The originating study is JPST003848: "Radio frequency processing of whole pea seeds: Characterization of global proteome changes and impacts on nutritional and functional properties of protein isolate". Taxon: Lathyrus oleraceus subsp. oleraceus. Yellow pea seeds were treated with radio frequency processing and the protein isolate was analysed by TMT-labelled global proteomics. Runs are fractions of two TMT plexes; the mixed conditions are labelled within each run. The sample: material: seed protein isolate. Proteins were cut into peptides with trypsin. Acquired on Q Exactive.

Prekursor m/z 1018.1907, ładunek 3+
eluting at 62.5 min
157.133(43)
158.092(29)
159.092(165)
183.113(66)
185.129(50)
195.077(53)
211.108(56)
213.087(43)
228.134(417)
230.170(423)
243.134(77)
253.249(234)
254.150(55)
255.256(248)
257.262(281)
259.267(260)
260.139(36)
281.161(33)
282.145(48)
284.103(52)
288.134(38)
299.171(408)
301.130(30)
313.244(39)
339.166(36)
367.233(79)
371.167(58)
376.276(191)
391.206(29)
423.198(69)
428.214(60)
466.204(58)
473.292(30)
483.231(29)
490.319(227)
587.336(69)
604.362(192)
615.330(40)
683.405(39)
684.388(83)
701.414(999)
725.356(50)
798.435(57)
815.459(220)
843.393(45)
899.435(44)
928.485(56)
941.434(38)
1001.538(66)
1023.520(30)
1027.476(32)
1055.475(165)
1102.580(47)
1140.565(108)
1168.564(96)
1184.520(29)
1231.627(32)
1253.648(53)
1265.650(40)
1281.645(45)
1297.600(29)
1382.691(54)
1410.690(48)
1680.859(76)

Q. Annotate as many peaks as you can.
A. {"y1 +K[TMT6plex]": 376.28, "y2 +N": 490.32, "y3 +N": 604.36, "y4 +P": 701.41, "y5 +N": 815.46, "y6 +W": 1001.54, "y7 +T": 1102.58, "y8 +E": 1231.63, "b2 +LN": 228.13, "b3 +A": 299.17, "b9": 1023.52, "b11 +IE": 1265.65, "y2-NH3": 473.29, "y3-NH3": 587.34, "y4-H2O": 683.41, "y4-NH3": 684.39, "y5-NH3": 798.44, "b2-NH3": 211.11, "b3-H2O": 281.16, "b3-NH3": 282.15, "AL-CO internal": 157.13, "AL internal": 185.13, "PD internal": 213.09, "LE internal": 243.13, "TW-CO internal": 260.14, "TW internal": 288.13, "WN internal": 301.13, "NALE internal": 428.21, "PDNR internal": 483.23, "PDNRIE internal": 725.36, "imm. W": 159.09, "intact tag": 230.17}

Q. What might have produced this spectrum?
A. {"LNALEPDNRIESEGGLIETWNPNNK[TMT6plex]": "very strong, 99%"}

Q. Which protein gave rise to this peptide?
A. Legumin A2 (LEGA2, P15838, Pisum sativum), residues 37 to 61.

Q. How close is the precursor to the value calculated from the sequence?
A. Theoretical m/z 1018.1894; mass error +1.3 ppm.

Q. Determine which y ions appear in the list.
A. y1, y2, y3, y4, y5, y6, y7 and y8.

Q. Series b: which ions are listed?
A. b2, b3, b9 and b11.